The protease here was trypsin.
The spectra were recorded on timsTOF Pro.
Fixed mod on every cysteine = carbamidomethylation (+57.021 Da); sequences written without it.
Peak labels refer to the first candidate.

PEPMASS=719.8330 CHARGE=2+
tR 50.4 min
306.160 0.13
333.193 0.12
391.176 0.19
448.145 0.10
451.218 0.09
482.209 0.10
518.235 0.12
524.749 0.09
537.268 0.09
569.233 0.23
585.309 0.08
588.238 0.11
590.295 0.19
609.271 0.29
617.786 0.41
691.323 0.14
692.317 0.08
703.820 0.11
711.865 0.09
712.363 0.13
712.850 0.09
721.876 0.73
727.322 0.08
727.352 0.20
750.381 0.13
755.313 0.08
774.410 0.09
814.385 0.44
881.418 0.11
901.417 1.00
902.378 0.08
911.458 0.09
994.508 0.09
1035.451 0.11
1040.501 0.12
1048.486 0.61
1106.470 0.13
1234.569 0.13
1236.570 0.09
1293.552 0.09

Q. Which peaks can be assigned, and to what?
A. 333.193 (y2); 391.176 (b3); 451.218 (y7++); 524.749 (y8++); 590.295 (y4); 609.271 (y9-NH3++); 617.786 (y9++); 691.323 (y10++); 727.352 (y5); 814.385 (y6); 901.417 (y7); 1048.486 (y8); 1106.470 (b9); 1234.569 (y9)

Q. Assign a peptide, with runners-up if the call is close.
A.
1) GFWFSSHEQWK 99%

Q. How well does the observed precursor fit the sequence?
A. Since the calculated m/z is 719.8306, the error works out to +3.4 ppm.